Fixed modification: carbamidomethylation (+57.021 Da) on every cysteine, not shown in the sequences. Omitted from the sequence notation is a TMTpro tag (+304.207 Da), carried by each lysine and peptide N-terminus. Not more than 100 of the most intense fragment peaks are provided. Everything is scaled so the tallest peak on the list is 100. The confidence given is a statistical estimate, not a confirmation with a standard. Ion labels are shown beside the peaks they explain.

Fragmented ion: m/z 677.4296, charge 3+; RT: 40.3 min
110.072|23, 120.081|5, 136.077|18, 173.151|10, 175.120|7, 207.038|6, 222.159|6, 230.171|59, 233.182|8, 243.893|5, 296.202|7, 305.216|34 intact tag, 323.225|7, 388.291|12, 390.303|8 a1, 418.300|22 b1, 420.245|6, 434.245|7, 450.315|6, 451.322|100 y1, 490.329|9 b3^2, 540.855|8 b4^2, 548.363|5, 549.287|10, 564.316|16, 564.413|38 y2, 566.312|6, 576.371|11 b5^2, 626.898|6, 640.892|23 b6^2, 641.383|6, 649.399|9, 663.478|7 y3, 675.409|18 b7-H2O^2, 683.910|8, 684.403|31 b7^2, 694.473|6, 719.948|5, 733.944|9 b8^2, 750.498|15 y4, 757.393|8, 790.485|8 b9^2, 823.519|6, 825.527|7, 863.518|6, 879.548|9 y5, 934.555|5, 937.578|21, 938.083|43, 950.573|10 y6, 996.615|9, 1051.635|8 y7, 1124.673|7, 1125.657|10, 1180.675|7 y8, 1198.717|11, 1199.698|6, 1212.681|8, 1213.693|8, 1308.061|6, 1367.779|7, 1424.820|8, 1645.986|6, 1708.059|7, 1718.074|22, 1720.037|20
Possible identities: {"LKETAESVLK": 0.99}
Mods: only the fixed ones
Elemental formula: C73[13C]21H163N15[15N]6O26
Theoretical neutral mass: 2029.2605 Da
Precursor error: +3.2 ppm
Intensity explained: 43%
Cleavages seen: 9 of 9
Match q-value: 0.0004
From protein: Heat shock 70 kDa protein 4 (Hspa4, Q61316)
Location: 125-134
Protein's organism: Mus musculus

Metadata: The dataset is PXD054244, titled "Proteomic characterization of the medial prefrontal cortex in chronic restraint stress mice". The sample originates from Mus musculus. The sample: material: medial prefrontal cortex. Digestion protease: trypsin. Instrument used: Orbitrap Fusion Lumos.